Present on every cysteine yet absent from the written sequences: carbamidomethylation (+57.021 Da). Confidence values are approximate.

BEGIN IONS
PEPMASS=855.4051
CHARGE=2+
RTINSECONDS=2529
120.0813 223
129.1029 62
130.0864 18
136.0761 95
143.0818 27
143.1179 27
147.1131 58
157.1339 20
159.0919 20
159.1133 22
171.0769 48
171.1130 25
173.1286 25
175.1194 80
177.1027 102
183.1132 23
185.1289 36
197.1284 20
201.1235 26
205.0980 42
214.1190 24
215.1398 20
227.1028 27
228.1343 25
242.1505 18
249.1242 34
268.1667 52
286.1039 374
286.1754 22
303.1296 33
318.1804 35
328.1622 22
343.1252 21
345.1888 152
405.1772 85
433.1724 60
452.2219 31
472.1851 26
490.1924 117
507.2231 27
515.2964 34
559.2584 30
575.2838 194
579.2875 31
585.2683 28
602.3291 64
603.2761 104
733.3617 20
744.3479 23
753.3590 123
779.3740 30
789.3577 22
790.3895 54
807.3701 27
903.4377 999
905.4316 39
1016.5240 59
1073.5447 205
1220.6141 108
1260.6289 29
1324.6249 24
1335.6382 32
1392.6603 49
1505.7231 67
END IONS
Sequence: GFP(+15.99)GDFGLP(+15.99)GMSGLP(+15.99)GR [moderate, 75%]; something unlisted [very low, 25%]
Identified fragments:
120.0813: F immonium
143.0818: internal P(+15.99)G-CO
143.1179: internal GL-CO
171.0769: internal P(+15.99)G
171.1130: internal GL
175.1194: y1+
177.1027: a2+
205.0980: b2+
286.1039: internal P(+15.99)GD
318.1804: internal FGL
328.1622: y3-NH3+
345.1888: y3+
433.1724: internal FP(+15.99)GD
452.2219: y9++
472.1851: b5-H2O+
490.1924: b5+
515.2964: y5+
559.2584: internal P(+15.99)GMSGL
602.3291: y6+
603.2761: internal P(+15.99)GDFGL
733.3617: y7+
744.3479: y15-H2O++
753.3590: y15++
779.3740: a8+
789.3577: b8-H2O+
790.3895: y8+
807.3701: b8+
903.4377: y9+
1016.5240: y10+
1073.5447: y11+
1220.6141: y12+
1335.6382: y13+
1392.6603: y14+
1505.7231: y15+

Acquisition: Digestion was done with trypsin. The mass spectrometer used for acquisition was Q Exactive HF.